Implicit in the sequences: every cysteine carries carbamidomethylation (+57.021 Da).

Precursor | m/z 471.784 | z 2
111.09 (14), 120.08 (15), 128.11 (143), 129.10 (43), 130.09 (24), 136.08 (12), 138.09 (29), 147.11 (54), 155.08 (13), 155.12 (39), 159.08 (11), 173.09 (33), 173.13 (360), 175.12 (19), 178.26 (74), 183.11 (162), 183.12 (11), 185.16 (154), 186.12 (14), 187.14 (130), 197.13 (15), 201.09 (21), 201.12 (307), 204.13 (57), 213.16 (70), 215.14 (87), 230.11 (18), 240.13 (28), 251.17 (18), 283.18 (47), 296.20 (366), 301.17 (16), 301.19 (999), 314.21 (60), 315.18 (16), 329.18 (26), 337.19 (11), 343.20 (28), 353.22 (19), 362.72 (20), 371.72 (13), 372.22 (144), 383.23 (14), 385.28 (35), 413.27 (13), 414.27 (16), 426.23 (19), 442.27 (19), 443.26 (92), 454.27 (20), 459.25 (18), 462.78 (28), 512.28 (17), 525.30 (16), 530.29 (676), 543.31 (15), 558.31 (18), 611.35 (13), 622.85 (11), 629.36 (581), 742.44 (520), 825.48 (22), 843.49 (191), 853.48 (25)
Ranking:
* VTLVSAAPGK, probability 99%
Molecular formula: C42H75N11O13 | Theoretical neutral mass: 941.5546 Da | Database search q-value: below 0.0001 | Neutral mass: 941.553 Da | Order not fixed by the main ion series: none
What each peak is:
- y_3, 301.19
- y_6, 530.29
- y_7, 629.36
- y_8, 742.44
- b_3-H2O, 296.20
- a_2, 173.13
- b_2, 201.12
- y_9, 843.49
- b_2-H2O, 183.11
- int(LV-CO), 185.16
- y_4, 372.22
- int(TL-CO), 187.14
- y_5, 443.26
- int(TL), 215.14
- int(LV), 213.16
- b_3, 314.21
- y_2, 204.13
- y_1, 147.11
- y_3-H2O, 283.18
- y_1-H2O, 129.10
- a_4, 385.28
- int(AAP), 240.13
- precursor-H2O(2+), 462.78
- int(VSAA), 329.18
- y_1-NH3, 130.09
- y_9-H2O, 825.48
- y_8-H2O(2+), 362.72
- y_5-NH3, 426.23
- int(SAA), 230.11
- y_6-H2O, 512.28
- y_7(2+), 315.18
- int(TL-H2O), 197.13
- y_2-H2O, 186.12
- int(PG), 155.08
- b_4, 413.27
- y_7-H2O, 611.35
- y_8(2+), 371.72
- int(SA), 159.08

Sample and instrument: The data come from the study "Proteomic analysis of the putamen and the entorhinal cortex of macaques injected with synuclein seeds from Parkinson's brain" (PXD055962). Experimental condition: organism: Papio (baboon). The proteins had been digested by trypsin. Spectra were recorded on Orbitrap Fusion Lumos using HCD fragmentation.